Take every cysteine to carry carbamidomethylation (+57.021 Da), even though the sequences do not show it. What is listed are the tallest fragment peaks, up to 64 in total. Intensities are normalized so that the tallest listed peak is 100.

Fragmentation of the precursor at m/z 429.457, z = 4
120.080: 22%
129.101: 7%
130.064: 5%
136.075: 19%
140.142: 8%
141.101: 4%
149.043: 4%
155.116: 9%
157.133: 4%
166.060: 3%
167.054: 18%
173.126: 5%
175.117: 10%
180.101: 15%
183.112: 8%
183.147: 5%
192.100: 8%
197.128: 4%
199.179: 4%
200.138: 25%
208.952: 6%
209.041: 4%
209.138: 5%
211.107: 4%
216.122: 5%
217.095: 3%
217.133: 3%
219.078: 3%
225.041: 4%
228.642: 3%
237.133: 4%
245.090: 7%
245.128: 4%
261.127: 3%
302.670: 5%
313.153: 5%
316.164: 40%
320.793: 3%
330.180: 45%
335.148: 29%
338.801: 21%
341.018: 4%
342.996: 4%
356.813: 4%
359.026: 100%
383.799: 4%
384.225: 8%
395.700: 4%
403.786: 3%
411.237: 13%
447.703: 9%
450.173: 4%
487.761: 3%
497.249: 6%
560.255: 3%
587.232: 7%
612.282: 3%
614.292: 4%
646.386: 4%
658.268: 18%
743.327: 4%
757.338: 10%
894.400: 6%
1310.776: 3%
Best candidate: NILM(ox)AYVHVAHDCR
P(correct): 99%
Competing matches: nothing close
Modified residues: oxidation on M4; Molecular formula: C73H115N23O21S2; Calculated mass: 1713.8079 Da; Explained intensity: 23%; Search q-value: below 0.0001; Protein: Acyl-[acyl-carrier-protein]--UDP-N-acetylglucosamine O-acyltransferase (lpxA, A0A0K2GG54); Residues: 110-123; Order not fixed by the main ion series: N1-M4, A5-V7
Fragment matches: 136.075 immonium Y, 175.117 y1, 200.138 a2, 211.107 b2-NH3, 335.148 y2, 447.703 y7++, 450.173 y3, 587.232 y4, 614.292 y10++, 658.268 y5, 757.338 y6, 894.400 y7

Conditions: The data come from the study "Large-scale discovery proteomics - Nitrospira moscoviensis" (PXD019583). Sample: Nitrospira moscoviensis. Conditions of this sample: run type: fraction series; strain: M-1; genome: NZ_CP011801.1; material: cells; medium: NOB mineral salts medium with nitrite; setting: membrane bioreactor, steady state; extract: soluble protein fraction, high pH reversed-phase fractionated; fraction: high pH fraction 6. The digesting enzyme was trypsin. Tandem mass spectra were obtained on Q Exactive.